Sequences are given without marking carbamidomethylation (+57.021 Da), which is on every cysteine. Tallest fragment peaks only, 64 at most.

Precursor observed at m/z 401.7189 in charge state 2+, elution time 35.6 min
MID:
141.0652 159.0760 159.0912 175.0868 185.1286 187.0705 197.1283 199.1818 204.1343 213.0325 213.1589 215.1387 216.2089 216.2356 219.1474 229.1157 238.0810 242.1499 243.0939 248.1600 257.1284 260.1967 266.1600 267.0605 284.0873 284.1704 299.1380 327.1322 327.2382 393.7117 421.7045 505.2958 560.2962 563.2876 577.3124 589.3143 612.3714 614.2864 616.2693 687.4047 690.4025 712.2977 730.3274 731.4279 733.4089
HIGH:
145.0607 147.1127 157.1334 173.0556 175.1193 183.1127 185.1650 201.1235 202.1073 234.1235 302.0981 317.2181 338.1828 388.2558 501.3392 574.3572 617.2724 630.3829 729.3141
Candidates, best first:
1. DGELAGLK - 99%
Chemical formula: C34H59N9O13; Intensity explained: 35%; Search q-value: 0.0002; Measured neutral mass: 801.423 Da; Stretches of unproven order: none
Fragment assignments: 501.3392 (y5), 388.2558 (y4), 317.2181 (y3), 147.1127 (y1), 173.0556 (b2), 630.3829 (y6), 302.0981 (b3), 145.0607 (a2), 260.1967 (y2), 687.4047 (y7), 612.3714 (y6-H2O), 242.1499 (int LAG), 284.0873 (b3-H2O)

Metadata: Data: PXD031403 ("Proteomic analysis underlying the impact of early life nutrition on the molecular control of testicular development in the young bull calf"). Taxon: Bos taurus. Recorded for this sample: material: testes parenchyma. Peptides were generated by digestion with trypsin. Spectra were acquired by HCD fragmentation; the instrument was Q Exactive.